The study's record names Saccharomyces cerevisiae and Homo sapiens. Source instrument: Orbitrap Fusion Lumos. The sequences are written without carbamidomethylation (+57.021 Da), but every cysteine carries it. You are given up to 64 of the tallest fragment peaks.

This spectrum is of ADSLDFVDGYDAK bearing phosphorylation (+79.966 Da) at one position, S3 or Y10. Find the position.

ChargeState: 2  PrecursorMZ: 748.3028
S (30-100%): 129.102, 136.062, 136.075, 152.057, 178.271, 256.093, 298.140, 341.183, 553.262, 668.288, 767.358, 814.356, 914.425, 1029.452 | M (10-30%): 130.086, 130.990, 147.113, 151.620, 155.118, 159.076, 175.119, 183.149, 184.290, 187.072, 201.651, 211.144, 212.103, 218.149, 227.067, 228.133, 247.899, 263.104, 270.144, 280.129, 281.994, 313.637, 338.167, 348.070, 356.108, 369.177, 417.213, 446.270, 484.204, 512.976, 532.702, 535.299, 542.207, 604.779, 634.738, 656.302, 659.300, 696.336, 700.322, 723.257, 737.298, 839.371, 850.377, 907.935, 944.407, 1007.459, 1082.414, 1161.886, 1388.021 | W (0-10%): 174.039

ADS[Phospho]LDFVDGYDAK, modified at S3. y6 at 668.288, y8 at 914.425 and y9 at 1029.452: consistent with S3, not with Y10.

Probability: 0.99
Marked peaks:
y1-H2O: 129.102
y1-NH3: 130.086
Imm-Y: 136.075
y1: 147.113
a2: 159.076
b2: 187.072
y2: 218.149
b3-H3PO4: 256.093
b4-H3PO4: 369.177
b5-H3PO4: 484.204
y5: 553.262
y6: 668.288
y7: 767.358
y8: 914.425
y9: 1029.452